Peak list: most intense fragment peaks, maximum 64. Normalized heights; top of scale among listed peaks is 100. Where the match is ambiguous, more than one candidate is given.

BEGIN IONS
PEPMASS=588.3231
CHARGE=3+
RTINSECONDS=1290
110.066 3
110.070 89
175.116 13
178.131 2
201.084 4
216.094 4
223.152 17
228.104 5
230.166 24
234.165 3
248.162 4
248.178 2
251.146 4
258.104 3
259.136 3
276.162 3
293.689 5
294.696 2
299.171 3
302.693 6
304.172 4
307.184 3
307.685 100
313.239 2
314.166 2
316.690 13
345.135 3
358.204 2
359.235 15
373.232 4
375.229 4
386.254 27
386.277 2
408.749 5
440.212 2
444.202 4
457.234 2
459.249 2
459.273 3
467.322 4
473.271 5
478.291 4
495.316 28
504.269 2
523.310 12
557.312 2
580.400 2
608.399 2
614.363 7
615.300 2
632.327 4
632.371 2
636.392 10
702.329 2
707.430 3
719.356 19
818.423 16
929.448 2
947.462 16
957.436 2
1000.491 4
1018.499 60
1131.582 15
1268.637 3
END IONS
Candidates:
  HK[TMT6plex]HIAEVSQEVTR (99%)
Mods: a TMT 6/10/11-plex tag on K2
Calculated monoisotopic mass: 1761.9689 Da
Bond coverage: 11 of 12
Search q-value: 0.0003
From protein: Syntaxin-binding protein 1 (Stxbp1, O08599)
Protein positions: 293-305
Taxon: Mus musculus
Precursor neutral mass: 1761.947 Da
Peak labels:
y1 175.116
y2 276.162
y3 375.229
y4 504.269
y5 632.327
y6 719.356
y7 818.423
y8 947.462
y9 1018.499
y10 1131.582
y11 1268.637
b2 495.316
b2^2 248.162
b3 632.371
b3^2 316.690
b4^2 373.232
b5^2 408.749
b6^2 473.271
y2-17 259.136
y3-17 358.204
y5-17 615.300
y6-17 702.329
y8-18 929.448
y9-18 1000.491
b2-17 478.291
b3-18 614.363
b3-18^2 307.685
b8-18^2 557.312
a2 467.322
internal AE 201.084
internal SQ 216.094
internal HI-28 223.152
internal HI 251.146
internal QE 258.104
internal IAE 314.166
internal SQE 345.135
internal EVSQ 444.202
internal K[TMT6plex]HI 608.399
H immonium 110.070
whole tag 230.166

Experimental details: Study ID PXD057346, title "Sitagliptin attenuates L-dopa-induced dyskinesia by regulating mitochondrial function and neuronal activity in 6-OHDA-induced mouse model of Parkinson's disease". Sample origin: Mus musculus. Conditions of this sample: run type: fraction series; material: striatum; mixed conditions: vehicle + L-dopa and sitagliptin + L-dopa; fraction: fraction 01. Digestion protease: trypsin. Instrument used: Orbitrap Exploris 240. Fragmentation used: HCD.